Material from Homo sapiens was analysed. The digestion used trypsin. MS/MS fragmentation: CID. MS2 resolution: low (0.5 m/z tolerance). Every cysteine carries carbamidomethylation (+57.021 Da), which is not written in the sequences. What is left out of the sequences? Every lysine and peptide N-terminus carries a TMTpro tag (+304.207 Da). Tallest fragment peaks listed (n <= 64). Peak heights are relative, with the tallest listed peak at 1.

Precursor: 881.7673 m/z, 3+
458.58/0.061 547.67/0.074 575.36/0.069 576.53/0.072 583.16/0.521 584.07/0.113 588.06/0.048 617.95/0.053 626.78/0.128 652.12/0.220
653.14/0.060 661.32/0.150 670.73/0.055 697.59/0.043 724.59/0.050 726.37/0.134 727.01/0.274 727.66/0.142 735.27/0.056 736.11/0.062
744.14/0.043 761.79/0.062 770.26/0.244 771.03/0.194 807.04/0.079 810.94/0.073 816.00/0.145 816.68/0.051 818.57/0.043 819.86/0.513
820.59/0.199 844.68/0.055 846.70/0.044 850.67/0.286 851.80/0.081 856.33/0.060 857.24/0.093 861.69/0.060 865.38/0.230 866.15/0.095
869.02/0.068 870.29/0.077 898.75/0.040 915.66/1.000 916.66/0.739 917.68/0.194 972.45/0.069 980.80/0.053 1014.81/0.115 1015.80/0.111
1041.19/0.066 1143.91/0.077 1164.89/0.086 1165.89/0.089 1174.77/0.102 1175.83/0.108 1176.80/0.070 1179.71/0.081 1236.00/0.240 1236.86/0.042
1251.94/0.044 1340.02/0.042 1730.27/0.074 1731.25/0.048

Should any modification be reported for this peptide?
None.

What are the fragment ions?
ion	m/z
y5	575.36
b3	576.53
b8^2	583.16
y10^2	588.06
b9^2	626.78
b10-H2O^2	661.32
y7	818.57
b13-H2O^2	856.33
b13^2	865.38
y8	915.66
y8+i	916.66
y9	1014.81
b8	1164.89
y10	1174.77
b9	1251.94

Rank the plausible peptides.
1) GLTFQQNASSMCVPDQDTAIR - 99%

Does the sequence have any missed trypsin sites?
Count: 0.

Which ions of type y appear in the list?
y5, y7, y8, y9 and y10.

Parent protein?
Immunoglobulin heavy constant mu (IGHM, P01871), residues 203 to 223; the same sequence is also encoded elsewhere (other genes: 1).